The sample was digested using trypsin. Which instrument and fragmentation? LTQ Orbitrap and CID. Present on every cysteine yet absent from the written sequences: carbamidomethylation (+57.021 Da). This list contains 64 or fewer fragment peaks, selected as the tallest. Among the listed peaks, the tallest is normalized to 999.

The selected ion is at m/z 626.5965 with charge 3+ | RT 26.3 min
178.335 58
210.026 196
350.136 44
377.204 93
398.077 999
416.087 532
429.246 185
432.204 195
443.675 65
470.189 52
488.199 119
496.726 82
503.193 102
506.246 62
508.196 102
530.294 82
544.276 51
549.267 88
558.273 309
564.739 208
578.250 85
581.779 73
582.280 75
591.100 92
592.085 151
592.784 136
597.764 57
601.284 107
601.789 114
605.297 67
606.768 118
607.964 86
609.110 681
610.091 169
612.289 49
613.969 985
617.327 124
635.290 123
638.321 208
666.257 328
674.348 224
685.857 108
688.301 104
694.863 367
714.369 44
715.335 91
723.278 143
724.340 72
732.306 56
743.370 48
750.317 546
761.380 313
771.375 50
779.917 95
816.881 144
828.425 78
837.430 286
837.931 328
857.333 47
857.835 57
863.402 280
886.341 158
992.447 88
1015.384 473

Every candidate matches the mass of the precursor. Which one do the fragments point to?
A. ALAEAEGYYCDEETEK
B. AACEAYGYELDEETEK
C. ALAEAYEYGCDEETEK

Candidate B, AACEAYGYELDEETEK. Count of matched b and y ions: 4 for A, 15 for B and 4 for C.

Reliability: high, 99%
Peak labels:
377.204: y3
506.246: y4
635.290: y5
750.317: y6
863.402: y7
432.204: y7^2+
992.447: y8
496.726: y8^2+
606.768: y10^2+
688.301: y11^2+
503.193: b5
666.257: b6
723.278: b7
886.341: b8
1015.384: b9
732.306: y6-H2O
597.764: y10-H2O^2+
350.136: int. GYE